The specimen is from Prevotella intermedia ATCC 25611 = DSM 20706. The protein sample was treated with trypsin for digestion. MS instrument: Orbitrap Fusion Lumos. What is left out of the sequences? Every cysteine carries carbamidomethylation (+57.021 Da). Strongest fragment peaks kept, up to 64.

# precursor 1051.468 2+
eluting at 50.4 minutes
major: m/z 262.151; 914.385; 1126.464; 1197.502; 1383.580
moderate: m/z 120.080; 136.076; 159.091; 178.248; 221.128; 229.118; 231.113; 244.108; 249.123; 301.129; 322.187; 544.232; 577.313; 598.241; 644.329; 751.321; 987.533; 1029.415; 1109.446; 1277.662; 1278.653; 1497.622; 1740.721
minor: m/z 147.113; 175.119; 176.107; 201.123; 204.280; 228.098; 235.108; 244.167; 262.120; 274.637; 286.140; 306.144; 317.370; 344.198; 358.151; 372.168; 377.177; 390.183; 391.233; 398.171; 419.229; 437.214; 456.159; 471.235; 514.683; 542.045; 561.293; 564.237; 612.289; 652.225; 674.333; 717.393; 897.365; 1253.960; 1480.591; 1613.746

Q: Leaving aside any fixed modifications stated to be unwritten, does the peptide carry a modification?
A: None.

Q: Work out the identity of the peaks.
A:
* 120.08 = Imm-F
* 136.08 = Imm-Y
* 159.09 = Imm-W
* 175.12 = y1
* 221.13 = a2
* 231.11 = b2-H2O
* 244.11 = internal-GW
* 249.12 = b2
* 262.15 = y2
* 301.13 = internal-WN
* 344.20 = b3-H2O
* 358.15 = internal-GWN
* 372.17 = internal-NWA
* 377.18 = y3
* 391.23 = a4
* 419.23 = b4
* 471.24 = internal-IGWN
* 544.23 = internal-GWNW
* 751.32 = y7
* 897.37 = y8-NH3
* 914.39 = y8
* 1029.42 = y9
* 1109.45 = y10-NH3
* 1126.46 = y10
* 1197.50 = y11
* 1383.58 = y12
* 1480.59 = y13-NH3
* 1497.62 = y13
* 1740.72 = y15

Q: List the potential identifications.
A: FTIGWNWAPDYGTSEDSR
Estimated probability: 99%

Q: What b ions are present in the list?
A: b2 and b4.

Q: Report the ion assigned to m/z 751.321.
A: m/z 751.321 is due to y7, that is, the last 7 residues (GTSEDSR), charge 1+.